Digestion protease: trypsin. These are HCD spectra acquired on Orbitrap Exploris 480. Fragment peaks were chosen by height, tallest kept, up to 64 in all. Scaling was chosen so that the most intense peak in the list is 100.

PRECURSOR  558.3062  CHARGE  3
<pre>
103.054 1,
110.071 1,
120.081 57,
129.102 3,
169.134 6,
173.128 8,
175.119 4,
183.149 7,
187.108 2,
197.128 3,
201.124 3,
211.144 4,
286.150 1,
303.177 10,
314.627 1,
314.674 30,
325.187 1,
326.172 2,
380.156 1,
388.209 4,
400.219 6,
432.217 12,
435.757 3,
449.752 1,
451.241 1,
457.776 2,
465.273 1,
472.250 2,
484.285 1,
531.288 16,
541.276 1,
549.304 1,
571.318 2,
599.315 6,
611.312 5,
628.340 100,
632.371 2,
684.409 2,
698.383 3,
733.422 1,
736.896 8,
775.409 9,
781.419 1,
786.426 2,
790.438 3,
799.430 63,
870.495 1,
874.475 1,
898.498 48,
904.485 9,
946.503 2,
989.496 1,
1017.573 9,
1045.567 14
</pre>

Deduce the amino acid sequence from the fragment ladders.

Precursor m/z = 558.3062, charge = 3+, neutral mass = 1671.897 Da.

y-ion ladder, read starting at the C-terminus, from H2O plus a proton (19.018):
y1 175.119: +156.101 = R
y2 303.177: +128.058 = Q
y3 432.217: +129.040 = E
y4 531.288: +99.071 = V
y5 628.340: +97.052 = P
y6 775.409: +147.069 = F
y7 874.475: +99.066 = V
y8 989.496: +115.021 = D
The last y ion falls 683.41 short of MH+, which corresponds to a stretch that the mass alone does not identify

b fragments, read from the N-terminus, starting with one proton (1.007):
b2 201.124: +200.117 = possibly L/I + S, or T + V (order not shown)
b4 472.250: +271.126 = possibly D + R (order not shown)
b5 571.318: +99.068 = V
b6 684.409: +113.091 = L/I
b7 799.430: +115.021 = D
b8 898.498: +99.068 = V
b9 1045.567: +147.069 = F

The steps fix [200.117 Da][271.126 Da]VLDVFPVEQR, where a mass stands for residues that they leave open. I and L are not distinguished.

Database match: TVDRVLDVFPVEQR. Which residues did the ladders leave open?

- TV: calculated 200.116, observed 200.117
- DR: calculated 271.128, observed 271.126
Peptide mass: 1671.894 Da (calculated).

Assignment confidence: 0.99
Assigned peaks: imm(F) 120.081, internal PV-CO 169.134, a2+ 173.128, y1+ 175.119, internal PV 197.128, b2+ 201.124, y2-NH3+ 286.150, y2+ 303.177, y5++ 314.674, internal PVE 326.172, y6++ 388.209, b7++ 400.219, y3+ 432.217, b8++ 449.752, b4+ 472.250, internal DRVL 484.285, y4+ 531.288, b5+ 571.318, y5-NH3+ 611.312, y5+ 628.340, b6+ 684.409, y12++ 736.896, y6+ 775.409, b7-H2O+ 781.419, y13++ 786.426, b7+ 799.430, y7+ 874.475, b8+ 898.498, y8+ 989.496, a9+ 1017.573, b9+ 1045.567